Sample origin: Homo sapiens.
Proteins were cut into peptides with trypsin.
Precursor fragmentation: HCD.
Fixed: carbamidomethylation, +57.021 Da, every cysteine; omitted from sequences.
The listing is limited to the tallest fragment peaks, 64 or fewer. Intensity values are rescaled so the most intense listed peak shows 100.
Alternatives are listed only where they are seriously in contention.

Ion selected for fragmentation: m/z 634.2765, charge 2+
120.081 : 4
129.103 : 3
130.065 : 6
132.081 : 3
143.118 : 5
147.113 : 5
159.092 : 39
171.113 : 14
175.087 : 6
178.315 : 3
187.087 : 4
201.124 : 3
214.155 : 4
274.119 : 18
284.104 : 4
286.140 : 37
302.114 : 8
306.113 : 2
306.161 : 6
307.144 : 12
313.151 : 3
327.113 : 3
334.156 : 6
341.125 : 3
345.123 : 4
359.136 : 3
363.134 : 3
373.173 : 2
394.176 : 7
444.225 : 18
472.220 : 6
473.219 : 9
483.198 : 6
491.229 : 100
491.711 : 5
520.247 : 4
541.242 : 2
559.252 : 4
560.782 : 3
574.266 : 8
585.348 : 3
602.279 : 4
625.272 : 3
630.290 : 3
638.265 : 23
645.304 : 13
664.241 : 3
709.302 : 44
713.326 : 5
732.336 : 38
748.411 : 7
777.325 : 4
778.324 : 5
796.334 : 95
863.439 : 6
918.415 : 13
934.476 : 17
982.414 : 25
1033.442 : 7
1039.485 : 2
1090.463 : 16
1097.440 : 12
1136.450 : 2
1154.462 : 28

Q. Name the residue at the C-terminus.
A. Lysine, i.e. K.

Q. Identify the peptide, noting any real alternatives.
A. LGN(+0.98)WSAM(+15.99)PSCK 99%

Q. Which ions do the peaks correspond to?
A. [(147.113, "y1"), (307.144, "y2"), (394.176, "y3"), (491.229, "y4"), (638.265, "y5"), (709.302, "y6"), (796.334, "y7"), (982.414, "y8"), (491.711, "y8++"), (1097.440, "y9"), (1154.462, "y10"), (171.113, "b2"), (286.140, "b3"), (472.220, "b4"), (559.252, "b5"), (630.290, "b6"), (777.325, "b7"), (129.103, "y1-H2O"), (473.219, "y4-H2O"), (574.266, "y5-CH4SO"), (645.304, "y6-CH4SO"), (732.336, "y7-CH4SO"), (778.324, "y7-H2O"), (918.415, "y8-CH4SO"), (483.198, "y8-NH3++"), (1033.442, "y9-CH4SO"), (1090.463, "y10-CH4SO"), (1136.450, "y10-H2O"), (541.242, "b5-H2O"), (713.326, "b7-CH4SO"), (143.118, "a2"), (444.225, "a4"), (602.279, "precursor-CH4SO++"), (625.272, "precursor-H2O++"), (274.119, "int. WS"), (302.114, "int. N(+0.98)W"), (306.113, "int. SAM(+15.99)"), (327.113, "int. PSC-H2O"), (345.123, "int. PSC"), (359.136, "int. GN(+0.98)W"), (159.092, "Imm-W")]

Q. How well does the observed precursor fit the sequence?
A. Error in ppm: +0.9 (calculated m/z 634.2759).